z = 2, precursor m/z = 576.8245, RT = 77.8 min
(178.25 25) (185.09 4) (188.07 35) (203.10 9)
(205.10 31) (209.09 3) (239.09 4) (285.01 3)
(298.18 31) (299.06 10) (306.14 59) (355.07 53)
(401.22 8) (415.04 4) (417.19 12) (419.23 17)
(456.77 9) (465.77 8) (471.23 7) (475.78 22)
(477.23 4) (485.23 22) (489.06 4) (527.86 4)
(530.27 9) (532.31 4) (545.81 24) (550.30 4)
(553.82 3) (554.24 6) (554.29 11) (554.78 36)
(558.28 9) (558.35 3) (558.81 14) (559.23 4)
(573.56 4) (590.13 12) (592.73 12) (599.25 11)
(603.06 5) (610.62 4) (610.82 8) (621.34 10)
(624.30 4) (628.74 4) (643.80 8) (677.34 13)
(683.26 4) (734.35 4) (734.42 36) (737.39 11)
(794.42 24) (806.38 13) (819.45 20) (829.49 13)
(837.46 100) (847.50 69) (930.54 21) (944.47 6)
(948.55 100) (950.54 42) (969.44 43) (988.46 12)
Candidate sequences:
  TTIPHALLTW | 99%
Modifications: none
Elemental formula: C55H85N13O14
Monoisotopic mass: 1151.6339 Da
Mass error: +0.5 ppm
Matched intensity: 54%
From protein: Brefeldin A-inhibited guanine nucleotide-exchange protein 1 (ARFGEF1, Q9Y6D6)
Residues: 1533-1542
Organism: Homo sapiens
Identified fragments:
(178.25 25)[unassigned] (185.09 4)[b(2)-H2O] (188.07 35)[unassigned] (203.10 9)[b(2)]
(205.10 31)[y(1)] (209.09 3)[unassigned] (239.09 4)[unassigned] (285.01 3)[unassigned]
(298.18 31)[b(3)-H2O] (299.06 10)[unassigned] (306.14 59)[y(2)] (355.07 53)[unassigned]
(401.22 8)[y(3)-H2O] (415.04 4)[unassigned] (417.19 12)[unassigned] (419.23 17)[y(3)]
(456.77 9)[unassigned] (465.77 8)[b(9)-H2O^2+] (471.23 7)[unassigned] (475.78 22)[y(8)^2+]
(477.23 4)[unassigned] (485.23 22)[unassigned] (489.06 4)[unassigned] (527.86 4)[unassigned]
(530.27 9)[unassigned] (532.31 4)[y(4)] (545.81 24)[unassigned] (550.30 4)[b(5)]
(553.82 3)[unassigned] (554.24 6)[unassigned] (554.29 11)[unassigned] (554.78 36)[unassigned]
(558.28 9)[unassigned] (558.35 3)[unassigned] (558.81 14)[unassigned] (559.23 4)[unassigned]
(573.56 4)[unassigned] (590.13 12)[unassigned] (592.73 12)[unassigned] (599.25 11)[unassigned]
(603.06 5)[unassigned] (610.62 4)[unassigned] (610.82 8)[unassigned] (621.34 10)[b(6)]
(624.30 4)[unassigned] (628.74 4)[unassigned] (643.80 8)[unassigned] (677.34 13)[unassigned]
(683.26 4)[unassigned] (734.35 4)[unassigned] (734.42 36)[b(7)] (737.39 11)[unassigned]
(794.42 24)[unassigned] (806.38 13)[unassigned] (819.45 20)[y(7)-H2O] (829.49 13)[b(8)-H2O]
(837.46 100)[y(7)] (847.50 69)[b(8)] (930.54 21)[b(9)-H2O] (944.47 6)[unassigned]
(948.55 100)[b(9)] (950.54 42)[y(8)] (969.44 43)[unassigned] (988.46 12)[unassigned]
Likely interfering peptide: AIYEFIHNF (2+), giving y(3) 417.19, b(4) 477.23, y(4) 530.27, b(5) 624.30, y(5) 677.34, b(6) 737.39, y(6) 806.38, y(7) 969.44

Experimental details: Material from Homo sapiens was analysed. The sample: material: CD34-enriched hematopoietic progenitor cells from mobilized blood; clinical group: benign (no hematological malignancy); extract: HLA class I peptides (W6/32 immunoaffinity); method: nano-LC-MS/MS, Orbitrap Fusion Lumos, CID, positive. Peptides analyzed as is, no protease digest. Tandem mass spectra were obtained by CID.